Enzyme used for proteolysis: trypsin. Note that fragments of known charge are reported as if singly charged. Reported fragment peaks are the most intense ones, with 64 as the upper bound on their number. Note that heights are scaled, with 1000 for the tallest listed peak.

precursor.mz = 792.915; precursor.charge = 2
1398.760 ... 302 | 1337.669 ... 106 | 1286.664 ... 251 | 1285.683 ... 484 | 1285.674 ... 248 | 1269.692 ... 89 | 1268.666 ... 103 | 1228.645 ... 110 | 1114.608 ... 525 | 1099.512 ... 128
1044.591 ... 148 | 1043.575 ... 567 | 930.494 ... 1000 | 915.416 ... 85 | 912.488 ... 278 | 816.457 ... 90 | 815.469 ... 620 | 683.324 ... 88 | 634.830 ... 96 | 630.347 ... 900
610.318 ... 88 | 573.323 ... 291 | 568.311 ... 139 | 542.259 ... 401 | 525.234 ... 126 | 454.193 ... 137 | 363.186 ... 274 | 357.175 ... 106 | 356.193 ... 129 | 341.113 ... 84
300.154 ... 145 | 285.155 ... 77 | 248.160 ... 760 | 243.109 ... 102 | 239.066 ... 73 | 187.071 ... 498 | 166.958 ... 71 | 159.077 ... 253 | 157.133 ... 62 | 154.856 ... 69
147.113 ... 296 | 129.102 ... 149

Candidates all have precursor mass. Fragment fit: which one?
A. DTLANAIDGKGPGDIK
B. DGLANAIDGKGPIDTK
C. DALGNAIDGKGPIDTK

C, namely DALGNAIDGKGPIDTK.

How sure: 0.99
Matched peaks:
147.113 y1
248.160 y2
363.186 y3
573.323 y5
630.347 y6
815.469 y8
930.494 y9
1043.575 y10
1114.608 y11
1228.645 y12
1285.674 y13
1398.760 y14
187.071 b2
300.154 b3
357.175 b4
542.259 b6
1337.669 b14
129.102 y1-H2O
912.488 y9-H2O
1268.666 y13-NH3
634.830 y13-NH3++
454.193 b5-NH3
525.234 b6-NH3
159.077 a2
243.109 int. GNA
285.155 int. LGN
356.193 int. ALGN